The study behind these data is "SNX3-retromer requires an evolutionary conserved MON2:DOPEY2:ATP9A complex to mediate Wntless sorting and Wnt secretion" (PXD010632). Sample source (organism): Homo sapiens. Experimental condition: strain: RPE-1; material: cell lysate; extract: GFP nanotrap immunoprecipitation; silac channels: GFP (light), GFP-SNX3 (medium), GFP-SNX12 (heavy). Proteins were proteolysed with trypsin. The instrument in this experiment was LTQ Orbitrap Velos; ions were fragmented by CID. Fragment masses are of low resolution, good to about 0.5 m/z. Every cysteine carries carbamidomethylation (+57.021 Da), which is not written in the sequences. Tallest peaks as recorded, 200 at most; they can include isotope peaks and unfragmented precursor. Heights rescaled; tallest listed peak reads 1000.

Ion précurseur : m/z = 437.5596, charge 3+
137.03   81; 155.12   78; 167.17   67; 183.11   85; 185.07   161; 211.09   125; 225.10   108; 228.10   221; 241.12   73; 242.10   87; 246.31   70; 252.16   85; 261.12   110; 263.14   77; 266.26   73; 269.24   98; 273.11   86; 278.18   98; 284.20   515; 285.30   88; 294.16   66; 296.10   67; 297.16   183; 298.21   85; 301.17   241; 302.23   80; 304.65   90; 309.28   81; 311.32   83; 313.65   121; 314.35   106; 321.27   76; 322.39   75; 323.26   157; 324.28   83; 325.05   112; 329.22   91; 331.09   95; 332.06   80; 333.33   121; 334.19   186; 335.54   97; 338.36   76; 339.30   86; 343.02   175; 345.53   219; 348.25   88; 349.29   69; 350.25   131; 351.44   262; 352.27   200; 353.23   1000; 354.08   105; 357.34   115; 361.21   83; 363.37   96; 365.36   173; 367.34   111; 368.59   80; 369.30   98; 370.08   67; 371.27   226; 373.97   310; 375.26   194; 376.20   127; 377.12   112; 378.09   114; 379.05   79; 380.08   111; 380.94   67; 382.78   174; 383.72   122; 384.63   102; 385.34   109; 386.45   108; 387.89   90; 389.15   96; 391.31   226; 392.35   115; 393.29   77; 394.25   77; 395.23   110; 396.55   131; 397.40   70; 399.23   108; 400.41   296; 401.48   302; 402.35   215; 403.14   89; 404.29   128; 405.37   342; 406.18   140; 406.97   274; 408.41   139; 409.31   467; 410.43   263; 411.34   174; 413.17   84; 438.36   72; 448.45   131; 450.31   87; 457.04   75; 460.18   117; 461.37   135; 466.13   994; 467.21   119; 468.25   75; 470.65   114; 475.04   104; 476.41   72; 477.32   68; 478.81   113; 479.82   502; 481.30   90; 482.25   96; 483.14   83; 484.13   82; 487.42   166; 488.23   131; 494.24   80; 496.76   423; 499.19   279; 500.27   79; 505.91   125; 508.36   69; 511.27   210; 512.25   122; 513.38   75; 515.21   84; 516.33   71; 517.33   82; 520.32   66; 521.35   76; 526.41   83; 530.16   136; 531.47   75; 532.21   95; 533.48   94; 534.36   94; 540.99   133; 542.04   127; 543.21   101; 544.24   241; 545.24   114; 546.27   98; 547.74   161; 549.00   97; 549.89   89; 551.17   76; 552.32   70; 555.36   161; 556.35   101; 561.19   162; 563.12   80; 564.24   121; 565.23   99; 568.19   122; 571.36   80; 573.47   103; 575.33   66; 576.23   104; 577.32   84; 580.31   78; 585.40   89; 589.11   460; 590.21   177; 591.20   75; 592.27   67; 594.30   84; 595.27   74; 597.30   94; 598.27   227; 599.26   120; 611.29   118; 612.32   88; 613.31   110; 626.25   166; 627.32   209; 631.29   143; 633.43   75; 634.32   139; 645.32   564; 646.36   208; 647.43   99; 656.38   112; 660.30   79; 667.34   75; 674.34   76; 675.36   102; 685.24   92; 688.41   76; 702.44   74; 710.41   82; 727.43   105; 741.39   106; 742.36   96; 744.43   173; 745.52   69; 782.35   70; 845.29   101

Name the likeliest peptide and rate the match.
YHPLSSCLTAR[Label:13C(6)]
ID confidence: very strong, 99%

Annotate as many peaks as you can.
252.16 (y2 +AR[Label:13C(6)]), 353.23 (y3 +T), 466.13 (y4 +L), 626.25 (y5 +C), 357.34 (y6^2 +S), 505.91 (y9^2 +PLS), 301.17 (b2 +YH), 511.27 (b4 +PL), 598.27 (b5 +S), 479.82 (b8^2 +SCL), 580.31 (b5-H2O), 667.34 (b6-H2O), 273.11 (a2), 354.08 (y3 isotope), 467.21 (y4 isotope)